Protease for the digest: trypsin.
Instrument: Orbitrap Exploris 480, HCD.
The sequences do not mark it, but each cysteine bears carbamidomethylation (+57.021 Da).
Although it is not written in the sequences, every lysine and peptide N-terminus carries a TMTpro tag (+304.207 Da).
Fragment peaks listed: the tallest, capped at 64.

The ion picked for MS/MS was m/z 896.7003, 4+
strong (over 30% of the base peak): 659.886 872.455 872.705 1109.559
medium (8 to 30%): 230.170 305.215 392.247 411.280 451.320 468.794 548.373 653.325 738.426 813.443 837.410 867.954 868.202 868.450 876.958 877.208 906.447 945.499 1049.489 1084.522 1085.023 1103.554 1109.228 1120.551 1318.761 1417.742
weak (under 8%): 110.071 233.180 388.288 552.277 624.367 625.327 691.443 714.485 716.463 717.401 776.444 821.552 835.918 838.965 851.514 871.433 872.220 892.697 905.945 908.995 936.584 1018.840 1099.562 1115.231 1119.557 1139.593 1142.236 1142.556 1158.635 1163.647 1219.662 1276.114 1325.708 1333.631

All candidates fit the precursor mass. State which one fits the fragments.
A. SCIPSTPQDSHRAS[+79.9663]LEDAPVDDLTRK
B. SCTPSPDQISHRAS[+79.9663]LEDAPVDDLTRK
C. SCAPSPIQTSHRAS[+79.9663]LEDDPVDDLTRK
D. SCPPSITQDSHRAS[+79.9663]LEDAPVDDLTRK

SCTPSPDQISHRAS[+79.9663]LEDAPVDDLTRK, choice B.

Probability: 0.90
Competing matches: SCTPSPDQIS[+79.9663]HRASLEDAPVDDLTRK - 0.10
Assignments for the leading candidate: 659.886 -> y9++, 468.794 -> y5++, 1085.023 -> b17-H3PO4++ M+1, 411.280 -> y4++, 1049.489 -> b7, 653.325 -> b3, 305.215 -> cleaved tag, 1084.522 -> b17-H3PO4++, 451.320 -> y1, 906.447 -> b14-H3PO4++ M+1, 837.410 -> b5, 392.247 -> b1, 1318.761 -> y9, 552.277 -> b2, 905.945 -> b14-H3PO4++, 110.071 -> imm H, 624.367 -> y8++, 625.327 -> a3, 691.443 -> y3-NH3, 835.918 -> b12++, 936.584 -> y5, 821.552 -> y4, 717.401 -> y10++, 871.433 -> b13++